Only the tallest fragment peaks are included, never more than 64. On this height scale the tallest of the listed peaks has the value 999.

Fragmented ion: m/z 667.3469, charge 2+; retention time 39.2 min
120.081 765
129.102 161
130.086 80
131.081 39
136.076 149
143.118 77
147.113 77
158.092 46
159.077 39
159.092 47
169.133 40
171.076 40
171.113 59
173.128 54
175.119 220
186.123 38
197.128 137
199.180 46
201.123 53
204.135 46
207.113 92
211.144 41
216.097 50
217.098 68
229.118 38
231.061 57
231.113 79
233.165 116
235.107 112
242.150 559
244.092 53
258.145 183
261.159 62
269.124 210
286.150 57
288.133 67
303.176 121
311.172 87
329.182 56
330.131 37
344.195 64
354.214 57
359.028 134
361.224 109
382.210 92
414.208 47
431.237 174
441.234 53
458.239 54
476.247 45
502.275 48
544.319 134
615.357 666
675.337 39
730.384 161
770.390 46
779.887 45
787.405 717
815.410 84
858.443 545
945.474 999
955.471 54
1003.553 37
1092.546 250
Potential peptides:
1. AGLFSAGDALQQR: very high, 99%
Mods: none
Elemental formula: C57H92N18O19
Precursor error: +0.5 ppm
Explained intensity: 70%
Protein match: Mpv17-like protein (Mpv17l, Q99MS3)
Taxon: Mus musculus
Observed mass: 1332.679 Da
Termini: one end was not made by the enzyme
Order not shown by the fragments: A1-L3
Peaks accounted for:
mz,ion
175.119,y1 +R
303.176,y2 +Q
431.237,y3 +Q
544.319,y4 +L
615.357,y5 +A
730.384,y6 +D
787.405,y7 +G
858.443,y8 +A
945.474,y9 +S
1092.546,y10 +F
242.150,b3 +AGL
476.247,b5 +FS
158.092,y1-NH3
286.150,y2-NH3
414.208,y3-NH3
458.239,b5-H2O
131.081,int SA-CO
143.118,int GL-CO
159.077,int SA
171.113,int GL
207.113,int FS-CO
216.097,int SAG
217.098,int FS-H2O
233.165,int LF-CO
235.107,int FS
244.092,int AGD
261.159,int LF
120.081,F immonium

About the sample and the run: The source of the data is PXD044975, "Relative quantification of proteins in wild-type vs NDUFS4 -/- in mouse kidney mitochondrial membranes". The biological source of the sample is Mus musculus. Enzyme: trypsin. Recorded with HCD fragmentation (instrument: Q Exactive HF).